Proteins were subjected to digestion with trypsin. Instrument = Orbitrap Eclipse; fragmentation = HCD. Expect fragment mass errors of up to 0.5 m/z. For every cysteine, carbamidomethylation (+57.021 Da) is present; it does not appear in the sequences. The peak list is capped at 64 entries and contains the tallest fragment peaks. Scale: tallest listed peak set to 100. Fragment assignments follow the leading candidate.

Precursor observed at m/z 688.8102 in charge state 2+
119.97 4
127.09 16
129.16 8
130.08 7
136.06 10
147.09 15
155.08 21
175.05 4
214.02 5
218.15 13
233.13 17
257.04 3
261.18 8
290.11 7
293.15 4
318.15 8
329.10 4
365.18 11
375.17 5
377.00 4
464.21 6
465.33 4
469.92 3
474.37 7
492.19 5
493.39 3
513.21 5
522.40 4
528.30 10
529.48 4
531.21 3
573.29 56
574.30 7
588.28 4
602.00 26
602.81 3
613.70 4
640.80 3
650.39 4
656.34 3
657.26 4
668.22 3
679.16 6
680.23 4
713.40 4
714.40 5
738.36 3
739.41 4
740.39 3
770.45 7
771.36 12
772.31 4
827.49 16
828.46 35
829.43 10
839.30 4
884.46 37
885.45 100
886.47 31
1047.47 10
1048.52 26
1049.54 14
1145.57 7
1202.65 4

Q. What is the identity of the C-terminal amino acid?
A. R, arginine.

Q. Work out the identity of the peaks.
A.
175.05  y1
290.11  y2
588.28  y5
885.45  y8
492.19  b5
1202.65  b12
668.22  y6-NH3
771.36  b8-H2O
119.97  a1
464.21  a5
772.31  b8-H2O M+1

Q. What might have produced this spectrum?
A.
1) M(+15.99)EAGSSLPPNSDR | high

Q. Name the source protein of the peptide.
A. Protocadherin beta-1 (PCDHB1, Q9Y5F3), residues 789 to 801.